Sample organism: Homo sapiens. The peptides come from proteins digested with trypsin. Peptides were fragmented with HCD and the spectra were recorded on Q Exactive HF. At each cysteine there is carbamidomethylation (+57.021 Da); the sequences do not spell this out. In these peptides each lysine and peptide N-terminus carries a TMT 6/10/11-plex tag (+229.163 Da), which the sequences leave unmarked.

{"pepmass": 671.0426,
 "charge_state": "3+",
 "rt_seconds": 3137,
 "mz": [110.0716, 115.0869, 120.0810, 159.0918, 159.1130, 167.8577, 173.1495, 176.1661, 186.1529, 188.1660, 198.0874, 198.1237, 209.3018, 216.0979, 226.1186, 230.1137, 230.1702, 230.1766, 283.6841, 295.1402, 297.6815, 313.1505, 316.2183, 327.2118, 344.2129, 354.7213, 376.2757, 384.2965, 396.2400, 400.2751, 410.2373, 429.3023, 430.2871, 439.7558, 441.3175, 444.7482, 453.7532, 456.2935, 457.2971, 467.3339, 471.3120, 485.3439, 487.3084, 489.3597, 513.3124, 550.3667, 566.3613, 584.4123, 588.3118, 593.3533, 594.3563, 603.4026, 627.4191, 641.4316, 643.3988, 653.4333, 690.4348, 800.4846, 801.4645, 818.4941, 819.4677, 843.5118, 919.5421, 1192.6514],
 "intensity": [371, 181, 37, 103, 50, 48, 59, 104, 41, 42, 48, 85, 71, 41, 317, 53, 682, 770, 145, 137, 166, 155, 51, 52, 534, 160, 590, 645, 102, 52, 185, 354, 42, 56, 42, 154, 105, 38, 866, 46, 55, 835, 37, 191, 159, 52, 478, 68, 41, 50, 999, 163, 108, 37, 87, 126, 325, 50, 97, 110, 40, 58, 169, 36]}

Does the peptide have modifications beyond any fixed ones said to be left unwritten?
None to report.

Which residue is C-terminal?
K (lysine).

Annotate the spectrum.
y1 +K = 376.2757 | y2 +I = 489.3597 | y3 +N = 603.4026 | y4 +S = 690.4348 | y5 +Q = 818.4941 | y6 +T = 919.5421 | y8 +SW = 1192.6514 | b1 +N = 344.2129 | b2 +L = 457.2971 | b3 +H = 594.3563 | b3^2 = 297.6815 | b5 +PQ = 819.4677 | b5^2 = 410.2373 | b6^2 +S = 453.7532 | y5-H2O = 800.4846 | b5-H2O = 801.4645 | b6-H2O^2 = 444.7482 | b8-H2O^2 = 588.3118 | a1 = 316.2183 | a2 = 429.3023 | a3 = 566.3613 | int. QS-H2O = 198.0874 | int. PQ-CO = 198.1237 | int. QS = 216.0979 | int. PQ = 226.1186 | int. TQ = 230.1137 | int. PQS-H2O = 295.1402 | int. PQS = 313.1505 | immonium H = 110.0716 | immonium W = 159.0918 | cleaved tag = 230.1702

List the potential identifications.
NLHPQSWTQSNIK - 99%

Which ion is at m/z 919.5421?
That peak, m/z 919.5421, is y6: the last 6 residues (TQSNIK), charge 1+.